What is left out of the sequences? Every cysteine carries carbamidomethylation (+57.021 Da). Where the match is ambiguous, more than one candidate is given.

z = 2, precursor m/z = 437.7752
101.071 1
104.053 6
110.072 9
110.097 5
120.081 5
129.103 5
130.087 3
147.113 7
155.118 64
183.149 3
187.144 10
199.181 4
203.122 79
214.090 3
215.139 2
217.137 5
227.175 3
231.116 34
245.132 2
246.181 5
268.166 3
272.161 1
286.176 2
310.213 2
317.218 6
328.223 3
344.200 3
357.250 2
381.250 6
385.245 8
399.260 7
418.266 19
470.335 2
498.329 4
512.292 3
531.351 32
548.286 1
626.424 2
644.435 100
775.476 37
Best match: VMILTAVK (prob. 99%)
Modifications: none
Theoretical neutral mass: 873.5358 Da
Share of listed intensity explained: 78%
Cleavages seen: 7 of 7
Protein: E3 ubiquitin-protein ligase SHPRH (SHPRH, Q149N8)
Position in protein: 444-451
Protein's organism: Homo sapiens
Residues whose order the peaks leave open: none
Peak labels:
| m/z | ion |
|---|---|
| 147.11 | y1 |
| 246.18 | y2 |
| 317.22 | y3 |
| 418.27 | y4 |
| 531.35 | y5 |
| 644.44 | y6 |
| 775.48 | y7 |
| 231.12 | b2 |
| 344.20 | b3 |
| 129.10 | y1-H2O |
| 130.09 | y1-NH3 |
| 626.42 | y6-H2O |
| 203.12 | a2 |
| 187.14 | LT-CO internal |
| 199.18 | IL-CO internal |
| 215.14 | LT internal |
| 217.14 | MI-CO internal |
| 227.18 | IL internal |
| 245.13 | MI internal |
| 268.17 | LTA-H2O internal |
| 272.16 | TAV internal |
| 286.18 | LTA internal |
| 310.21 | ILT-H2O internal |
| 328.22 | ILT internal |
| 385.25 | LTAV internal |
| 399.26 | ILTA internal |
| 104.05 | imm(M) |

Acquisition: The analysed material came from Homo sapiens. Conditions of this sample: strain: U2OS; material: cells; method: Q Exactive HF; fraction: F5. Peptides were produced with trypsin as the protease. Fragmentation mode: HCD.